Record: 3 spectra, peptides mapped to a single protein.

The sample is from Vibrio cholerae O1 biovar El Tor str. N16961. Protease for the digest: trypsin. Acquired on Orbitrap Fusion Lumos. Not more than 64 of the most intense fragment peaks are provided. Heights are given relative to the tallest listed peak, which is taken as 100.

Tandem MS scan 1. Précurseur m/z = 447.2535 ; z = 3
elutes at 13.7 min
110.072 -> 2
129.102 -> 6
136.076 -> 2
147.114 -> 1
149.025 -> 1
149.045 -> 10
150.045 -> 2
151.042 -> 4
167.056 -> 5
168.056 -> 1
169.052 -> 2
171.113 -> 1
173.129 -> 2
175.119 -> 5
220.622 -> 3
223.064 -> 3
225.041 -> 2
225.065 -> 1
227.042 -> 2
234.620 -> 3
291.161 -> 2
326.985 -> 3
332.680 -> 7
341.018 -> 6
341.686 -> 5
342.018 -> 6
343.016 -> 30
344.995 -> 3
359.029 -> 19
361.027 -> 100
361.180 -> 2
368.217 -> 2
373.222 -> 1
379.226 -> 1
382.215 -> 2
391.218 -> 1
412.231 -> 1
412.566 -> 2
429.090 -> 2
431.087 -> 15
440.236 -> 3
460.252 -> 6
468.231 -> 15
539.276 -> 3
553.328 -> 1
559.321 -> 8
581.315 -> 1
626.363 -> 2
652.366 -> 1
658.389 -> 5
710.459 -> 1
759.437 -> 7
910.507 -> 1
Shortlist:
* RSSHITVVVADR (confidence 0.99)
Fragment annotation: {"Imm-H": 110.07, "y(1)": 175.12, "b(4)(2+)": 234.62, "b(5)(2+)": 291.16, "b(6)-H2O(2+)": 332.68, "b(6)(2+)": 341.69, "y(3)": 361.18, "b(7)-H2O(2+)": 382.22, "b(7)(2+)": 391.22, "a(4)": 440.24, "y(4)": 460.25, "b(4)": 468.23, "y(5)": 559.32, "b(5)": 581.32, "y(6)": 658.39, "y(7)": 759.44}

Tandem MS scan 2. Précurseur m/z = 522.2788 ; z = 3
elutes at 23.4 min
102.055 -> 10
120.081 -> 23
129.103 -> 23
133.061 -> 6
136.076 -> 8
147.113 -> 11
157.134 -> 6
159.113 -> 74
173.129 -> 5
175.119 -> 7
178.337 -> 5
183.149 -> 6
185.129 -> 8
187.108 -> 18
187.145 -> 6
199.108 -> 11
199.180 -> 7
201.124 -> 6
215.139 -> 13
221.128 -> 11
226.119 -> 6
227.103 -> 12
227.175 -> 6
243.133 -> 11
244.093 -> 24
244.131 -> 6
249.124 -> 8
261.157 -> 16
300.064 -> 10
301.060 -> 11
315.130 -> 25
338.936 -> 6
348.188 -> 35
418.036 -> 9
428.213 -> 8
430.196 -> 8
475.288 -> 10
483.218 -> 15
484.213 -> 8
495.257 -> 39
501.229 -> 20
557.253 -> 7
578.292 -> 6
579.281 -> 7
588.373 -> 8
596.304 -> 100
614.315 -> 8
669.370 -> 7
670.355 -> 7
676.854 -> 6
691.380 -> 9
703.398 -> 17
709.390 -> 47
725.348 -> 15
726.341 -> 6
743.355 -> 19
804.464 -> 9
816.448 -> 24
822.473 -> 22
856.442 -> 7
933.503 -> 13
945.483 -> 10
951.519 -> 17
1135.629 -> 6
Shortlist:
* SVDQALELLTFSNK (confidence 0.99)
Fragment annotation: {"Imm-E": 102.06, "Imm-F": 120.08, "y(1)-H2O": 129.10, "y(1)": 147.11, "AL-CO internal": 157.13, "a(2)": 159.11, "AL internal": 185.13, "b(2)": 187.11, "LT-CO internal": 187.15, "LL-CO internal": 199.18, "LT internal": 215.14, "TF-CO internal": 221.13, "LL internal": 227.18, "LE internal": 243.13, "DQ internal": 244.09, "y(2)-NH3": 244.13, "TF internal": 249.12, "y(2)": 261.16, "DQA internal": 315.13, "y(3)": 348.19, "DQAL internal": 428.21, "b(4)": 430.20, "b(5)-H2O": 483.22, "y(4)": 495.26, "b(5)": 501.23, "y(5)-H2O": 578.29, "y(5)-NH3": 579.28, "y(5)": 596.30, "b(6)": 614.32, "y(6)-H2O": 691.38, "y(6)": 709.39, "b(7)-H2O": 725.35, "b(7)": 743.36, "y(7)-H2O": 804.46, "y(7)": 822.47, "b(8)": 856.44, "y(8)-H2O": 933.50, "y(8)": 951.52, "y(10)": 1135.63}

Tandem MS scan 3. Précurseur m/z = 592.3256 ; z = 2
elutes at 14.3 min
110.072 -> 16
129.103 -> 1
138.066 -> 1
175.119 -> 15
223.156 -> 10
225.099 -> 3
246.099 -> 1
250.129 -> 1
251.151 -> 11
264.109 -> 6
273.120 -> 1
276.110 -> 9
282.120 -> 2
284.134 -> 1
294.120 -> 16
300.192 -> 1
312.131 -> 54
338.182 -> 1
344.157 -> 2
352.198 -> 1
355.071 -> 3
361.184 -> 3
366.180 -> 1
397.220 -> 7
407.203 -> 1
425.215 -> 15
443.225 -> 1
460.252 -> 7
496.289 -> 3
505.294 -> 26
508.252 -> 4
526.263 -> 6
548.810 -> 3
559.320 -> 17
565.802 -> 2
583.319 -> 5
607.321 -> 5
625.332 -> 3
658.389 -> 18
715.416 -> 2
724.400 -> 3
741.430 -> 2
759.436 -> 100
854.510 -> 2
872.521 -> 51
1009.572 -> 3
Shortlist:
* SSHITVVVADR (confidence 0.99)
Fragment annotation: {"Imm-H": 110.07, "y(1)": 175.12, "HI-CO internal": 223.16, "SH internal": 225.10, "HI internal": 251.15, "y(2)-NH3": 273.12, "a(3)": 284.13, "b(3)-H2O": 294.12, "TVV internal": 300.19, "b(3)": 312.13, "SHI internal": 338.18, "y(3)-NH3": 344.16, "HIT internal": 352.20, "y(3)": 361.18, "a(4)": 397.22, "b(4)-H2O": 407.20, "b(4)": 425.22, "y(4)-NH3": 443.23, "y(4)": 460.25, "y(9)-H2O(2+)": 496.29, "y(9)(2+)": 505.29, "b(5)-H2O": 508.25, "b(5)": 526.26, "y(10)(2+)": 548.81, "y(5)": 559.32, "parent-H2O(2+)": 583.32, "b(6)-H2O": 607.32, "b(6)": 625.33, "y(6)": 658.39, "b(7)": 724.40, "y(7)-H2O": 741.43, "y(7)": 759.44, "y(8)-H2O": 854.51, "y(8)": 872.52, "y(9)": 1009.57}

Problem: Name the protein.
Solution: Large ribosomal subunit protein uL22 (rplV, Q9KNY9).

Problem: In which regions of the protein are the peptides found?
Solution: SVDQALELLTFSNK (28-41), RSSHITVVVADR (99-110), SSHITVVVADR (100-110).

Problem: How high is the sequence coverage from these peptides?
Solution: 26 out of 110 residues (24%).